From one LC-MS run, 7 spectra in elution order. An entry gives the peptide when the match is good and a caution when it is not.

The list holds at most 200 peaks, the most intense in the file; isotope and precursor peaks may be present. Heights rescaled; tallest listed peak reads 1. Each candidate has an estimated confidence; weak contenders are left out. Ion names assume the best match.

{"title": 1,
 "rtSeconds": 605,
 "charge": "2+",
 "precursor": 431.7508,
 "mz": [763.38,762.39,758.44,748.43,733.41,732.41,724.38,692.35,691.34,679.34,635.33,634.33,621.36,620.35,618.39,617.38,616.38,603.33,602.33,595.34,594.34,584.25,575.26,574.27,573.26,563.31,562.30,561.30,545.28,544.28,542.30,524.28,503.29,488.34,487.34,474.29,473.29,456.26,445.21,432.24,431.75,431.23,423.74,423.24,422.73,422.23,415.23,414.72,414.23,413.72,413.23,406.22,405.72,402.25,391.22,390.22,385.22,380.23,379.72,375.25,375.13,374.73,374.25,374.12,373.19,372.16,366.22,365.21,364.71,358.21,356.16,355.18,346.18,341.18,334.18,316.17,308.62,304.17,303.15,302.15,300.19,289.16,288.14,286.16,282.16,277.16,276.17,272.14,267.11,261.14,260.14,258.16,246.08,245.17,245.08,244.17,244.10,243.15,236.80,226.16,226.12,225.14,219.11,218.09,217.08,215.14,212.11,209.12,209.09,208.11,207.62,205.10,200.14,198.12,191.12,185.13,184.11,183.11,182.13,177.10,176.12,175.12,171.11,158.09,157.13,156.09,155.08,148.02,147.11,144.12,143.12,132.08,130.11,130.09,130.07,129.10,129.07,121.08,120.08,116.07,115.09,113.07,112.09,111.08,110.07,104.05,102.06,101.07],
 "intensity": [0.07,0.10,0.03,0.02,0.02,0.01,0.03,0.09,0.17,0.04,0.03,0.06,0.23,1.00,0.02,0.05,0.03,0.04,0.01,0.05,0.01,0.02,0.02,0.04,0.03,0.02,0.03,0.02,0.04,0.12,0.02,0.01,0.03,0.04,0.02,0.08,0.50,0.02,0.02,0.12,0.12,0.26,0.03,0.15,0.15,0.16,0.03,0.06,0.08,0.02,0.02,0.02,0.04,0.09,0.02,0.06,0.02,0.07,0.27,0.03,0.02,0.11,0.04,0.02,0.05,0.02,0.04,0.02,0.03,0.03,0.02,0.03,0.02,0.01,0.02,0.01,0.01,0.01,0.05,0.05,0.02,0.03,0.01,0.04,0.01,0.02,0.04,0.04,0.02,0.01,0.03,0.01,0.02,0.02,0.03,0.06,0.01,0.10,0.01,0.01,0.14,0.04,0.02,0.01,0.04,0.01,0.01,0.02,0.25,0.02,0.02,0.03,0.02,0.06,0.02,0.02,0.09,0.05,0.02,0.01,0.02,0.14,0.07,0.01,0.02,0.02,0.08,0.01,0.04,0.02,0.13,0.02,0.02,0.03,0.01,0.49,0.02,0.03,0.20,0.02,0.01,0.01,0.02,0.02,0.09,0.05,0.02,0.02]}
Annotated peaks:
imm(R-NH3)	112.09
imm(F)	120.08
imm(F) iso1	121.08
y1-NH3	158.09
y1	175.12
y1 iso1	176.12
b2-H2O	225.14
b2-NH3	226.12
b2	243.15
y2-NH3	272.14
y2	289.16
y6-NH3++	366.22
b3-NH3	373.19
y6++	374.73
y3-NH3	385.22
b3	390.22
b3 iso1	391.22
y3	402.25
precursor++	431.75
y4-NH3	456.26
y4	473.29
y4 iso1	474.29
y5-NH3	603.33
y5	620.35
y5 iso1	621.36
Ranked matches: {"NKFALNR": 0.99}
Modifications: none | Taxon: Acididesulfobacillus acetoxydans | Order not shown by the fragments: none

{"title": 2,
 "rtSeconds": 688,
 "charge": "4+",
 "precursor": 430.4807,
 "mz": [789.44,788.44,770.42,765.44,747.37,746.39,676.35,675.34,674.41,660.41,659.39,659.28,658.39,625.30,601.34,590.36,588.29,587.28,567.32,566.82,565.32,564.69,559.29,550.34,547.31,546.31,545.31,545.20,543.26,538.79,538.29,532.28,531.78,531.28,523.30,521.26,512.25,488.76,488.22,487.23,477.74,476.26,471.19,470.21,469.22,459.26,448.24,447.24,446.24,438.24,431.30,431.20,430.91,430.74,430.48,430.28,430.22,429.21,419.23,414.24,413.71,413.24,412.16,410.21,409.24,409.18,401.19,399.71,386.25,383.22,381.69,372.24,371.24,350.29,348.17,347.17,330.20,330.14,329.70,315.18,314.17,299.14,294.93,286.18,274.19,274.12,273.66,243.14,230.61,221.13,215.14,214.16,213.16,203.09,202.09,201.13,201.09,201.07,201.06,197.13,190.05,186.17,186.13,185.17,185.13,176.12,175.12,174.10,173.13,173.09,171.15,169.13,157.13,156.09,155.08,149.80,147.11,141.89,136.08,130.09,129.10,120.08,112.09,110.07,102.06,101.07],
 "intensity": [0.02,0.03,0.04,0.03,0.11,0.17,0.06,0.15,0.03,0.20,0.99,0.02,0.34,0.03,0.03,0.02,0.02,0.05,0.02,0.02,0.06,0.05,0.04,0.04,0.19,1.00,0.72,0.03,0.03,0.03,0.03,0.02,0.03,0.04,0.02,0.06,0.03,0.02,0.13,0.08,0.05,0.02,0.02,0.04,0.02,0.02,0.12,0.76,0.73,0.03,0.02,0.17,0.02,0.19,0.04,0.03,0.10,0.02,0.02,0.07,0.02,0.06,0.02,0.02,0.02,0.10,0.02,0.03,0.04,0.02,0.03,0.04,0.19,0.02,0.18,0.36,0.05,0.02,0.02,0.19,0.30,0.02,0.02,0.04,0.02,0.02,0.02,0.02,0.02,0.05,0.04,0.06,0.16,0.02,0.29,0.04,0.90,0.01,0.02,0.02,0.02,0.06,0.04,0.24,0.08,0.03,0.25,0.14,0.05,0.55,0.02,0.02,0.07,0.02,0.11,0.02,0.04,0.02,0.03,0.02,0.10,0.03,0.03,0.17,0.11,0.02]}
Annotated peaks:
imm(Q)	101.07
imm(H)	110.07
imm(R-NH3)	112.09
y1	175.12
y1 iso1	176.12
y3++	186.13
y2	274.19
y3	371.24
y3 iso1	372.24
y7++	383.22
b8++	413.71
precursor++++	430.48
b9-NH3++	469.22
b4-H2O	470.21
b4-NH3	471.19
b9++	477.74
b4	488.22
b10-H2O++	512.25
b10++	521.26
a5	559.29
y5	565.32
y11++	566.82
y11++ iso1	567.32
b5	587.28
b5 iso1	588.29
y7	765.44
Ranked matches: {"DRDTVVT(-18.01)GQSLGHPVR": 0.35}

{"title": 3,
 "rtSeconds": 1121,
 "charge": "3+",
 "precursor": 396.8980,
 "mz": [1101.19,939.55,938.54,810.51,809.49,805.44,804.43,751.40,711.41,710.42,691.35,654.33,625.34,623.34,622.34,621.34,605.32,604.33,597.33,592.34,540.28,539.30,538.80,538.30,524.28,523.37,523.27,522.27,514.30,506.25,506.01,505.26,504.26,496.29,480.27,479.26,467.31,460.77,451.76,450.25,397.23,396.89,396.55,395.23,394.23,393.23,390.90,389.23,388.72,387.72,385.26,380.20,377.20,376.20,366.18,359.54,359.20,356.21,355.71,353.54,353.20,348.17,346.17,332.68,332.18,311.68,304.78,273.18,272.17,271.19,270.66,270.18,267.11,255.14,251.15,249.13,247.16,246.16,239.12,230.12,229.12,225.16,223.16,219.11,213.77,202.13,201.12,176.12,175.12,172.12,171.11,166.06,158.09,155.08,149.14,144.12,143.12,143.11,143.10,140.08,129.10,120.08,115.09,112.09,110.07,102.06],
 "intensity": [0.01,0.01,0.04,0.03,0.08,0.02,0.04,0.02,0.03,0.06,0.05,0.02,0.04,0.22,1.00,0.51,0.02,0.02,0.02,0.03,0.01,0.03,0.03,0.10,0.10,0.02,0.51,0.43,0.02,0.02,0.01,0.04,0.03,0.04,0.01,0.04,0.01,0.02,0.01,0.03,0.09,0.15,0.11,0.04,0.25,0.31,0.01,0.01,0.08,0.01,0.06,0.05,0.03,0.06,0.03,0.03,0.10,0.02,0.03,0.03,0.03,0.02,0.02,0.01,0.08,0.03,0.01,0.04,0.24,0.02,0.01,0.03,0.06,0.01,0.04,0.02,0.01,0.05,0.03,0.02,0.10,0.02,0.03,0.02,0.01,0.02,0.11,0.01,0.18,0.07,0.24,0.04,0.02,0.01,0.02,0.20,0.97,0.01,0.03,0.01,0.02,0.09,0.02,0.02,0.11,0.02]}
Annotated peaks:
imm(E)	102.06
imm(H)	110.07
imm(R-NH3)	112.09
y1-NH3	158.09
y1	175.12
y1 iso1	176.12
a2	223.16
b2	251.15
y2-NH3	255.14
y2	272.17
y2 iso1	273.18
y6++	355.71
y6++ iso1	356.21
y9+++	359.20
y9+++ iso1	359.54
b3	380.20
y3	385.26
precursor-H2O+++	390.90
b8-H2O++	450.25
y8-H2O++	460.77
b4	479.26
b4 iso1	480.27
y4-H2O	496.29
y4	514.30
y9++	538.30
y9++ iso1	538.80
y9++ iso2	539.30
y5	597.33
y6	710.42
b7	804.43
b7 iso1	805.44
y7	809.49
y8	938.54
Ranked matches: {"IHEVLT(-18.01)EIPR": 0.85}
Modifications: dehydration on T6 | Taxon: Acididesulfobacillus acetoxydans | Order not shown by the fragments: none

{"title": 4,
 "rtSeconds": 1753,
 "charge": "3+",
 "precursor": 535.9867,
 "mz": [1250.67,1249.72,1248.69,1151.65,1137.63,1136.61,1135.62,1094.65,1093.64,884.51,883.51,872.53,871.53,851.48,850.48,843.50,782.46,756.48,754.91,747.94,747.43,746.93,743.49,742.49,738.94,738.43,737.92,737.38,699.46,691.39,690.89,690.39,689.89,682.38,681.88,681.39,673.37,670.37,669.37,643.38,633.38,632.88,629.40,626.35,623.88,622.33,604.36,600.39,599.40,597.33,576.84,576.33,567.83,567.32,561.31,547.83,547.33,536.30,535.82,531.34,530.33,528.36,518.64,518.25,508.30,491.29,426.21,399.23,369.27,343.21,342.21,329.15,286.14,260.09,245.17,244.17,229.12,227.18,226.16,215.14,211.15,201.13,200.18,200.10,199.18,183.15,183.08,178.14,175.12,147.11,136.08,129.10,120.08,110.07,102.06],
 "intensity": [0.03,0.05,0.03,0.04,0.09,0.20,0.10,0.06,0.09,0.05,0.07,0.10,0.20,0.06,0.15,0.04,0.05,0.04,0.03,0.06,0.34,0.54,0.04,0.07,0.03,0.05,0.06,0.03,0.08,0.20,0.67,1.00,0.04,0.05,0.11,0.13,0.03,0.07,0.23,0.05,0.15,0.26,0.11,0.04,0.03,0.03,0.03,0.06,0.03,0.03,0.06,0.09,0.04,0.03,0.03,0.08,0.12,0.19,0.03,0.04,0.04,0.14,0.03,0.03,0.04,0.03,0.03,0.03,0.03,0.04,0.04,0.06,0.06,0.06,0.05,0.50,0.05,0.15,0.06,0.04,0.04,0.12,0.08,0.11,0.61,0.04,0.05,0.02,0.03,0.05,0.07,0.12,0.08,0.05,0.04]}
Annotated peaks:
imm(E)	102.06
imm(H)	110.07
y1-H2O	129.10
y1	147.11
a2	199.18
a2 iso1	200.18
internal LD-CO	201.13
y2-H2O	226.16
b2	227.18
internal LD	229.12
y2	244.17
y2 iso1	245.17
b3	342.21
y4	528.36
y9-H2O++	567.32
y9++	576.33
y9++ iso1	576.84
y10-H2O++	623.88
y10++	632.88
y10++ iso1	633.38
y5	643.38
b11-NH3++	673.37
y11-H2O++	681.39
y11++	690.39
y11++ iso1	690.89
y11++ iso2	691.39
b6	737.38
y12-H2O++	737.92
y12-NH3++	738.43
y12-NH3++ iso1	738.94
y12++	746.93
y12++ iso1	747.43
y12++ iso2	747.94
y6	756.48
b7	850.48
b7 iso1	851.48
y9	1151.65
Ranked matches: {"ILDIEH(+15.99)LLDRKPK": 0.75}

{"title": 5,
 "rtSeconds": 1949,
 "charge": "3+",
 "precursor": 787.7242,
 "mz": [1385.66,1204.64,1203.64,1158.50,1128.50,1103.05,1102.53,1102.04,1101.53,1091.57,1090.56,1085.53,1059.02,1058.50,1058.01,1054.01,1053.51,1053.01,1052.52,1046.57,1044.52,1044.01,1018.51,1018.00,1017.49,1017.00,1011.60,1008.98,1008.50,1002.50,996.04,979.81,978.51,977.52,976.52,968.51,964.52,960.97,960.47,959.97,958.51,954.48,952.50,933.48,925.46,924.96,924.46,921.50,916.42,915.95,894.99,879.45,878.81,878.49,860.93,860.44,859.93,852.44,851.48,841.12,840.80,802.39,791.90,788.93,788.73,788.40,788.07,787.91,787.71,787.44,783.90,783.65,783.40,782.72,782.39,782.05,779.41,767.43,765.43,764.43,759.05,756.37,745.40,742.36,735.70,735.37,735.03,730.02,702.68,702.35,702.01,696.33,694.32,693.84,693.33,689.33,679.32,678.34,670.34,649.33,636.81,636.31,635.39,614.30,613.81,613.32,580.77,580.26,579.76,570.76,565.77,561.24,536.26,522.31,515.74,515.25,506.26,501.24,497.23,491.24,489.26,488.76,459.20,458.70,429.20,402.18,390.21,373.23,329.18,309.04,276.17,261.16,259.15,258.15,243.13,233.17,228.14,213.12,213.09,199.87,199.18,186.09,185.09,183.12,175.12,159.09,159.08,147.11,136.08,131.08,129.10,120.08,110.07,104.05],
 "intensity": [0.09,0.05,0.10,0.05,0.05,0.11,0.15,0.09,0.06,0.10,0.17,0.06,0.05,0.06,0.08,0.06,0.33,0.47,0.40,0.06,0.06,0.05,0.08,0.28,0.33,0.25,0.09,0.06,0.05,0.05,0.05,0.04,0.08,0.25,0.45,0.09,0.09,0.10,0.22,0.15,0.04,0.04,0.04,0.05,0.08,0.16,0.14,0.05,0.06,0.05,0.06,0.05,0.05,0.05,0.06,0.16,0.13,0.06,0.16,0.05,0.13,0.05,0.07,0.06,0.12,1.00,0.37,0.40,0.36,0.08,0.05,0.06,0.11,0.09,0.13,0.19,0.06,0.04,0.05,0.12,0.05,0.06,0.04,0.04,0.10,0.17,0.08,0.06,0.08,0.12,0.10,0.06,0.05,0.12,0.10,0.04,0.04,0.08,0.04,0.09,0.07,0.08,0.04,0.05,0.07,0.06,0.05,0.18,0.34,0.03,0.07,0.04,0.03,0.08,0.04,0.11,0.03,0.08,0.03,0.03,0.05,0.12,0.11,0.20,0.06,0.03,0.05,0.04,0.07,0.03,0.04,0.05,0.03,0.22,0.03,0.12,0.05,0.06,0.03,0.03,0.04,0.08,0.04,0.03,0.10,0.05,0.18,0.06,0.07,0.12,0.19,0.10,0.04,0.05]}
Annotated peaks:
imm(H)	110.07
imm(F)	120.08
a2	131.08
b2	159.08
y1	175.12
internal PD-CO	185.09
internal AN	186.09
internal PD	213.09
internal NL	228.14
internal LF-CO	233.17
internal LE	243.13
b3	258.15
b3 iso1	259.15
internal LF	261.16
y2	276.17
b4	329.18
internal ELF	390.21
b9++	458.70
b9++ iso1	459.20
y8++	488.76
y8++ iso1	489.26
b6-NH3	497.23
b10++	515.25
b10++ iso1	515.74
y4	522.31
b11-H2O++	570.76
b11++	579.76
b11++ iso1	580.26
b11++ iso2	580.77
y5	635.39
b12++	636.31
b12++ iso1	636.81
b13++	693.33
y18+++	702.01
y18+++ iso1	702.35
y18+++ iso2	702.68
y19+++	735.03
y19+++ iso1	735.37
y19+++ iso2	735.70
y6	764.43
precursor-NH3+++	782.05
precursor-NH3+++ iso1	782.39
precursor-NH3+++ iso2	782.72
y7	879.45
y15-NH3++	915.95
y15++	924.46
y15++ iso1	924.96
y15++ iso2	925.46
y8-H2O	958.51
y16++	959.97
y16++ iso1	960.47
y16++ iso2	960.97
y8	976.52
y8 iso1	977.52
y17-NH3++	1008.50
y17++	1017.00
y18-NH3++	1044.01
y18-NH3++ iso1	1044.52
y18++	1052.52
b20-NH3++	1085.53
y9	1090.56
y9 iso1	1091.57
y19++	1102.04
y19++ iso1	1102.53
y10	1203.64
y10 iso1	1204.64
b13	1385.66
Ranked matches: {"SAVANAEHNLELNPDELFVTR + a sodium ion in place of a proton (+21.982 Da) (site open)": 0.90}
Taxon: Acididesulfobacillus acetoxydans

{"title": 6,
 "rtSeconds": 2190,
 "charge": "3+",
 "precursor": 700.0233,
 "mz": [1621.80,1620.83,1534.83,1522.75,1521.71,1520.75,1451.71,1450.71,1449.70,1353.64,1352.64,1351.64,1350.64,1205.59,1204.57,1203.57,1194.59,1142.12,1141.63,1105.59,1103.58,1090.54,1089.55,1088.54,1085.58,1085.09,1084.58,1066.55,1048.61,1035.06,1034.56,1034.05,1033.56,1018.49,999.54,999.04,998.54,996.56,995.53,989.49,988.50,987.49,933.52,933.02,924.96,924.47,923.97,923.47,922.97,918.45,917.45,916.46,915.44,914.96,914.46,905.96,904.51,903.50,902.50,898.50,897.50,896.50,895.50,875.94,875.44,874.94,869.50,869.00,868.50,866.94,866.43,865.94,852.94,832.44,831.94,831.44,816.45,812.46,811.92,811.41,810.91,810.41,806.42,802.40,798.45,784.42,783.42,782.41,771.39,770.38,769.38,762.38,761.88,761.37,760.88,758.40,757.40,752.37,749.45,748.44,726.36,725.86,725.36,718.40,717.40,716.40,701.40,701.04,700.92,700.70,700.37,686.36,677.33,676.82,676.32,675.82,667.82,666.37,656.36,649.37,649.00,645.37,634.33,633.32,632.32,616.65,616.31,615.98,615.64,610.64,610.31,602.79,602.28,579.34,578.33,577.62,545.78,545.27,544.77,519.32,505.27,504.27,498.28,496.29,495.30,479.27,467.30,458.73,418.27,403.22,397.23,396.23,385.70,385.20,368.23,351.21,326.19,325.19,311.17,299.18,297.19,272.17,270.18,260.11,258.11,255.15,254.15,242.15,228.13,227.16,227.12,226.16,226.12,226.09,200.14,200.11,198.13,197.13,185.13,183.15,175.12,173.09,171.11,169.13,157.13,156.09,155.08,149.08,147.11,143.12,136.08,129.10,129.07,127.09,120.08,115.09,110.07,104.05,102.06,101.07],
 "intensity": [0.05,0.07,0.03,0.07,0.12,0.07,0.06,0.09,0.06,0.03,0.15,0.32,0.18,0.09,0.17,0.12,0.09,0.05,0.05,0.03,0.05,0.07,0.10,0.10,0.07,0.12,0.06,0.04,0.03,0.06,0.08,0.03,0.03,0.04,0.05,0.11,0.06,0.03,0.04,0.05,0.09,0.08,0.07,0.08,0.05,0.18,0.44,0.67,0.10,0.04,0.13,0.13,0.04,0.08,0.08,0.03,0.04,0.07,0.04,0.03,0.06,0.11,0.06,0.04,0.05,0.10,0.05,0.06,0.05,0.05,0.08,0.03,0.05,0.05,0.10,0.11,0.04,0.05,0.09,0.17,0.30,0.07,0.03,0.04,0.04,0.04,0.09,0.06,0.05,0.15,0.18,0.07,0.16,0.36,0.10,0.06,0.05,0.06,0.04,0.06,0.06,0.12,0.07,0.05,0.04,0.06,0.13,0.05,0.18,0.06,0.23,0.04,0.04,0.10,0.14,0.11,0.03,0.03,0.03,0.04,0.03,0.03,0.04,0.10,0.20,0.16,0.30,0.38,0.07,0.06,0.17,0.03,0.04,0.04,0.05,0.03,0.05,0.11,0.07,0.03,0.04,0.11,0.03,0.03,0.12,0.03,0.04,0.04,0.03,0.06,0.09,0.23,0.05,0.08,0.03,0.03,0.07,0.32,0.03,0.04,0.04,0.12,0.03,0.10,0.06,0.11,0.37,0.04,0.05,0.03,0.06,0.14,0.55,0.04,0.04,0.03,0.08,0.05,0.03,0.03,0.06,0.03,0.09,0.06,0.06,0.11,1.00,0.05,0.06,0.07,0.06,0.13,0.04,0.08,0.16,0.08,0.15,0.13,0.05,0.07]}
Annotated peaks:
imm(Q)	101.07
imm(M)	104.05
imm(H)	110.07
imm(F)	120.08
a2	127.09
b2	155.08
b2 iso1	156.09
y1	175.12
a3	226.16
b3	254.15
b3 iso1	255.15
internal VAV	270.18
y2	272.17
internal QVA	299.18
internal VPQ	325.19
internal VPQ iso1	326.19
b4	351.21
y6++	385.20
y6++ iso1	385.70
internal PQVA	396.23
internal PQVA iso1	397.23
y3	403.22
y7++	458.73
b5	479.27
internal PQVAV	495.30
y4	504.27
y4 iso1	505.27
y9++	544.77
b6	578.33
y10++	602.28
y16+++	615.64
y5	632.32
y5 iso1	633.32
y5 iso2	634.33
b7	649.37
y11++	675.82
y11++ iso1	676.32
y11++ iso2	676.82
y12++	725.36
b8	748.44
b8 iso1	749.45
y13-NH3++	752.37
y13++	760.88
y6	769.38
y6 iso1	770.38
y6 iso2	771.39
y14++	810.41
b9	895.50
y16-NH3++	914.46
y16-NH3++ iso1	914.96
y7	916.46
y7 iso1	917.45
y16++	922.97
y8	987.49
y8 iso1	988.50
y9	1088.54
y9 iso1	1089.55
y10	1203.57
y10 iso1	1204.57
y11	1350.64
y12	1449.70
y12 iso1	1450.71
y12 iso2	1451.71
y13	1520.75
Ranked matches: {"PGVPQVAVFDTAFHQTMPR": 0.99}
Modifications: none | Taxon: Acididesulfobacillus acetoxydans | Order not shown by the fragments: P1-G2

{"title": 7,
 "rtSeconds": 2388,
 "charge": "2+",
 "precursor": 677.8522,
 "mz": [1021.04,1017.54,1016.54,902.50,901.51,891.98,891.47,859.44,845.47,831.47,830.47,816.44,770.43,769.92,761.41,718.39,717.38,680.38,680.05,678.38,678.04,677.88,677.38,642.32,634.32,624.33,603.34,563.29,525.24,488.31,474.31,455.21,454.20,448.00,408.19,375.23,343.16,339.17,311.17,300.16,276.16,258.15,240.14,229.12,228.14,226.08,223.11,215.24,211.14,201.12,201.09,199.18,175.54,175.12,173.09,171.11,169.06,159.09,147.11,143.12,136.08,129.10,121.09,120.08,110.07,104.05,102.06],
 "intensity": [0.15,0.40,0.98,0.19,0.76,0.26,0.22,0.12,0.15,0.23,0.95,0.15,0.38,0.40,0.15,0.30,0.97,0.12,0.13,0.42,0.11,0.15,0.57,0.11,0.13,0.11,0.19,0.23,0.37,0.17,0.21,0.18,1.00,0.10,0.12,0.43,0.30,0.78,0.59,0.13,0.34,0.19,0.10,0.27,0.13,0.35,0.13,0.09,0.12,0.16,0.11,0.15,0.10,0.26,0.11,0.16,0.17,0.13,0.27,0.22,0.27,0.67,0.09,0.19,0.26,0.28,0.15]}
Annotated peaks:
imm(E)	102.06
y1-H2O	129.10
internal GL-CO	143.12
y1	147.11
b2	169.06
internal GL	171.11
internal LD-CO	201.12
b3	226.08
internal LN	228.14
internal LD	229.12
y2-H2O	258.15
y2	276.16
internal LDA	300.16
a4	311.17
b4	339.17
internal LND	343.16
y3	375.23
b5	454.20
y4	488.31
b6	525.24
y5	603.34
y6	717.38
y6 iso1	718.39
y7	830.47
y8	901.51
y9	1016.54
y9 iso1	1017.54
Ranked matches: {"AN(-17.03)GLDALNDLVEK": 0.75}

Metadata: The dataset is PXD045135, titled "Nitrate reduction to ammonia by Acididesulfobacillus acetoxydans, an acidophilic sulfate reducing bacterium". Source organism: Acididesulfobacillus acetoxydans. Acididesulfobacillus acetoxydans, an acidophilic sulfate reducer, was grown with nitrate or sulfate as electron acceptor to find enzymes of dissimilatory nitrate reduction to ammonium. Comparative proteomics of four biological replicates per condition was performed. Experimental condition: strain: DSM 29876; material: cells; medium: anoxic basal medium with glycerol and yeast extract; time: mid-exponential phase; treatment: nitrate as electron acceptor (20 mM nitrate). Protein digestion was performed with trypsin. Tandem mass spectra were obtained on Orbitrap Exploris 480 by means of HCD fragmentation.